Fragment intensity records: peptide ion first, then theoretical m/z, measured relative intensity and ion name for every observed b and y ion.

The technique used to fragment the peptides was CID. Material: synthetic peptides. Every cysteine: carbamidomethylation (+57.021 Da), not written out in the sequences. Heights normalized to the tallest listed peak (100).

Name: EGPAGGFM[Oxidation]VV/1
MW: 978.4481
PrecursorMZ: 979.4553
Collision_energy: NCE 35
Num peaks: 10
364.190 5 y3
469.204 2 b6
511.258 6 y4
568.280 3 y5
616.273 9 b7
625.301 24 y6
763.308 15 b8
793.391 41 y8
850.413 2 y9
862.376 100 b9

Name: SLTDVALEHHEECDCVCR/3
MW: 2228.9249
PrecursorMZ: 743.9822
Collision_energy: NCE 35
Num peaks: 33
302.171 2 b3
335.150 2 y2
355.141 1 y5 2+
417.198 4 b4
434.218 1 y3
435.157 1 y6 2+
499.678 3 y7 2+
516.266 4 b5
552.278 1 b10 2+
564.199 1 y8 2+
587.304 4 b6
594.249 10 y4
616.799 7 b11 2+
632.729 10 y9 2+
681.320 6 b12 2+
700.388 10 b7
701.258 18 y10 2+
709.276 6 y5
765.780 7 y11 2+
818.849 9 b14 2+
822.322 29 y12 2+
857.840 68 y13 2+
869.306 7 y6
898.864 2 b15 2+
907.374 26 y14 2+
948.399 2 b16 2+
964.888 37 y15 2+
966.489 12 b9
998.349 5 y7
1015.412 100 y16 2+
1028.414 2 b17 2+
1127.391 3 y8
1264.450 2 y9

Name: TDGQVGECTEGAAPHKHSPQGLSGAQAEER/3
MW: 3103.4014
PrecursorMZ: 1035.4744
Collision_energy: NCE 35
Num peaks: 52
304.162 6 y2
352.172 2 y6 2+
402.162 2 b4
501.230 6 b5
504.241 5 y4
509.252 2 y10 2+
573.281 5 y11 2+
621.807 5 y12 2+
632.300 6 y5
665.323 6 y13 2+
703.337 8 y6
733.853 10 y14 2+
760.358 11 y7
797.900 19 y15 2+
819.862 6 b16 2+
847.325 24 b8
866.430 8 y16 2+
888.392 3 b17 2+
914.956 57 y17 2+
931.908 24 b18 2+
948.373 6 b9
950.475 40 y18 2+
960.474 14 y9
980.434 3 b19 2+
985.993 19 y19 2+
1014.504 57 y20 2+
1017.496 98 y10
1072.974 2 b21 2+
1077.415 3 b10
1079.025 13 y21 2+
1129.516 37 b22 2+
1134.437 5 b11
1145.555 5 y11
1173.032 3 b23 2+
1201.543 13 b24 2+
1205.474 5 b12
1209.564 35 y23 2+
1242.607 46 y12
1274.086 6 y24 2+
1276.511 6 b13
1302.596 100 y25 2+
1329.639 21 y13
1336.609 3 b27 2+
1352.131 32 y26 2+
1401.131 16 b28 2+
1444.671 5 y28 2+
1465.652 5 b29 2+
1466.698 22 y14
1510.623 5 b15
1594.793 3 y15
1638.718 6 b16
1828.905 5 y17

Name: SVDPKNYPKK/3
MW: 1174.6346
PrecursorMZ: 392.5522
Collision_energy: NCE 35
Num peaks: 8
147.113 1 y1
187.108 11 b2
302.135 13 b3
372.261 3 y3
437.761 100 y7 2+
495.274 45 y8 2+
544.809 3 y9 2+
649.367 1 y5

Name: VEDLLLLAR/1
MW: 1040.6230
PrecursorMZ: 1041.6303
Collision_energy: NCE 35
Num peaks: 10
344.145 1 b3
457.229 2 b4
472.324 2 y4
570.313 4 b5
585.408 2 y5
683.397 6 b6
698.492 100 y6
796.482 5 b7
813.519 33 y7
867.519 2 b8

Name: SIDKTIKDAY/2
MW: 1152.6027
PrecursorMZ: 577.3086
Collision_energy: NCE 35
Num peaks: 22
182.081 15 y1
201.123 12 b2
253.118 8 y2
316.150 11 b3
368.145 4 y3
393.740 2 b7 2+
419.737 11 y7 2+
444.245 9 b4
451.253 18 b8 2+
477.251 42 y8 2+
486.772 100 b9 2+
496.240 44 y4
533.793 6 y9 2+
545.293 18 b5
609.324 20 y5
658.377 22 b6
710.372 45 y6
786.472 13 b7
838.467 20 y7
901.499 11 b8
953.494 41 y8
972.536 15 b9

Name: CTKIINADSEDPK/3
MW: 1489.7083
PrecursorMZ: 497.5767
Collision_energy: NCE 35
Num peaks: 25
244.166 50 y2
262.086 2 b2
308.678 7 b5 2+
345.651 1 y6 2+
365.699 6 b6 2+
381.169 1 y7 2+
390.181 1 b3
401.218 10 b7 2+
438.191 5 y8 2+
458.731 17 b8 2+
488.235 18 y4
502.247 2 b9 2+
503.265 3 b4
566.769 3 b10 2+
575.267 15 y5
615.322 46 y11 2+
616.349 20 b5
624.282 100 b11 2+
672.809 3 b12 2+
690.294 16 y6
730.392 4 b6
761.331 9 y7
801.429 3 b7
875.374 2 y8
916.456 3 b8